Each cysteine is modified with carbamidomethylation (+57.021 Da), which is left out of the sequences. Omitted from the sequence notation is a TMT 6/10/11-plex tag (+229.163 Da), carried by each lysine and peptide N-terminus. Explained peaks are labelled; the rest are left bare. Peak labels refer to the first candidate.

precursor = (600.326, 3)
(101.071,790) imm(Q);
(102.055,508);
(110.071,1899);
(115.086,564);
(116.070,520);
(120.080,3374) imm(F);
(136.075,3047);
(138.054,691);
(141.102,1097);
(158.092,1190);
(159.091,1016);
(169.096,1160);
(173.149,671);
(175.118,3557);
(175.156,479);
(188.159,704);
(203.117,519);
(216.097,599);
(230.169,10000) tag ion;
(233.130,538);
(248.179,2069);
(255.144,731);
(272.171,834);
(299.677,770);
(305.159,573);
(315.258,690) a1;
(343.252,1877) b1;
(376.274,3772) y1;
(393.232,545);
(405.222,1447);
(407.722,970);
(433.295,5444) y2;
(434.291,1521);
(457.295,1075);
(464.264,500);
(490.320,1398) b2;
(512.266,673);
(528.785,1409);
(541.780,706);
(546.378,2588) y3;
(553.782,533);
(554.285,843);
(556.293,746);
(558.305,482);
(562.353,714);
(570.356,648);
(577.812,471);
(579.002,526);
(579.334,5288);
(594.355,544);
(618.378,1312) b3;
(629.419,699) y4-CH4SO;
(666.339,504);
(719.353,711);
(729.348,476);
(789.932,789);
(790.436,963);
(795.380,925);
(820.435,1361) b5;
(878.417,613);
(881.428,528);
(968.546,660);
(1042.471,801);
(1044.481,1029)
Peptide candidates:
1. LFQSDTNAM[Oxidation]LGK (near certain)
PTMs: oxidation on M9 | Calculated mass: 1797.9701 Da | Intensity explained: 39% | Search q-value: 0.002 | Protein: YEATS domain-containing protein 4 (Yeats4, Q9CR11) | Observed mass: 1797.956 Da | Residues whose order the peaks leave open: S4-D5, T6-M9

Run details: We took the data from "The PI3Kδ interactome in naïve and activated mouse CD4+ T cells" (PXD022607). Biological source: Mus musculus. Conditions of this sample: material: CD4+ T cell blasts; extract: streptavidin affinity purification; mixed: p110δ-AviTag vs control pull-down, unstimulated vs TCR-stimulated. Digestion enzyme: trypsin. Instrument = Q Exactive Plus; fragmentation = HCD.